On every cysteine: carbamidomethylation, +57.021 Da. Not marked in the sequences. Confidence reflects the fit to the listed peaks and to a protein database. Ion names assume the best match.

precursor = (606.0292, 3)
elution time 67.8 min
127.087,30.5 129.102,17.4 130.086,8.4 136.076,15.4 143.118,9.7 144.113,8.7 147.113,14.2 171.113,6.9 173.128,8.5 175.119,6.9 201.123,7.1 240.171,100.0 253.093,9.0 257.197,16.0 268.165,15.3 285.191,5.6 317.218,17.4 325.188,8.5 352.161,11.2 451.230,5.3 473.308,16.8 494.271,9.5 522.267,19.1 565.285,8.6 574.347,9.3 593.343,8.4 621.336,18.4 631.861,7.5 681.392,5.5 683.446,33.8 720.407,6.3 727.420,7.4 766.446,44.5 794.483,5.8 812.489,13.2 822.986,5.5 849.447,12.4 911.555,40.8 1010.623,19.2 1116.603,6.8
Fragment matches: 147.113 is y1 +K | 317.218 is y3 +GI | 473.308 is y5 +GV | 683.446 is y7 +PI | 812.489 is y8 +E | 911.555 is y9 +V | 1010.623 is y10 +V | 574.347 is y11^2 +H | 631.861 is y12^2 +D | 681.392 is y13^2 +V | 766.446 is y15^2 +GL | 822.986 is y16^2 +I | 285.191 is b2 +K[Carbamyl]I | 129.102 is y1-H2O | 130.086 is y1-NH3 | 794.483 is y8-H2O | 268.165 is b2-NH3 | 325.188 is b3-NH3 | 1116.603 is b10-NH3 | 144.113 is a1 | 257.197 is a2 | 143.118 is int. IG-CO | 171.113 is int. IG | 253.093 is int. DH | 352.161 is int. VDH | 451.230 is int. VDHV
Best match: K[Carbamyl]IGLVDHVVEPIGVGIK
ID confidence: 0.90
Bond coverage: 12 of 16

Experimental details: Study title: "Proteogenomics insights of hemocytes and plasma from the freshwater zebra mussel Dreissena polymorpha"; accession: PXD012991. Biological source: Dreissena polymorpha. The protease used was trypsin. Note that the instrument was Q Exactive.